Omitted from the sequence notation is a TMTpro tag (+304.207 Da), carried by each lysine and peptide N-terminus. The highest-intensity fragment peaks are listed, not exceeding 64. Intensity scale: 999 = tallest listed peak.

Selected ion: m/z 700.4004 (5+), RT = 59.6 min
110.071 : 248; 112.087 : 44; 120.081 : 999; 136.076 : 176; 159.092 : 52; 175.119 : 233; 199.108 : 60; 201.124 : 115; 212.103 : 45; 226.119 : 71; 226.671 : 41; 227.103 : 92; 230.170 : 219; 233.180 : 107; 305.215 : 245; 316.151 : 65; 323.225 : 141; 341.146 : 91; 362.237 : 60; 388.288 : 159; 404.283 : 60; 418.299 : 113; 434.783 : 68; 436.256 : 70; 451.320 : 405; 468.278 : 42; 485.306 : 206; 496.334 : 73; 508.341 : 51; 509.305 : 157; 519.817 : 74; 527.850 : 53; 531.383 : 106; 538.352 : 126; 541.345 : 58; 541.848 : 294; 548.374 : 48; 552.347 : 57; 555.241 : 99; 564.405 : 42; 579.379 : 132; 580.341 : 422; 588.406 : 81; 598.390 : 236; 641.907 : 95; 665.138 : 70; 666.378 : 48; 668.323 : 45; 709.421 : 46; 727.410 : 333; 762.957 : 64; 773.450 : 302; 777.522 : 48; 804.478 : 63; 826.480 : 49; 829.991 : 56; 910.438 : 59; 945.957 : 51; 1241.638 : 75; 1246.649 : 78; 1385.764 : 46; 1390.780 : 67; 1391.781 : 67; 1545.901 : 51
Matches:
  MKTILSNQTVDIPENVDITLKGR, probability 90%
Mods: only the fixed ones
Elemental formula: C135[13C]21H268N34[15N]6O46S
Mass error: -12.9 ppm
Matched intensity: 30%
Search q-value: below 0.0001
Neutral mass: 3496.966 Da
Residues the ladder does not order: N7-Q8, T9-D11, P13-D17, I18-T19, L20-G22
Labelled peaks:
112.087: imm. R-17
175.119: y1
305.215: intact tag
316.151: int. TVD
341.146: int. PEN
434.783: b2^2
436.256: b1
485.306: b3^2
496.334: y6^2
541.848: b4^2
555.241: int. PENVD
598.390: b5^2
641.907: b6^2
668.323: int. PENVDI
762.957: b8^2
773.450: y11^2
777.522: y4
804.478: b9-18^2
829.991: y12^2
1545.901: y11

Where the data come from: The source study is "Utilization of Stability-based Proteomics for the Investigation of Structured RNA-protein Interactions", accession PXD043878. The sample originates from Homo sapiens. Recorded for this sample: strain: LNCaP; material: nuclear lysate. The digestion used trypsin. Acquired on Orbitrap Exploris 480 with HCD.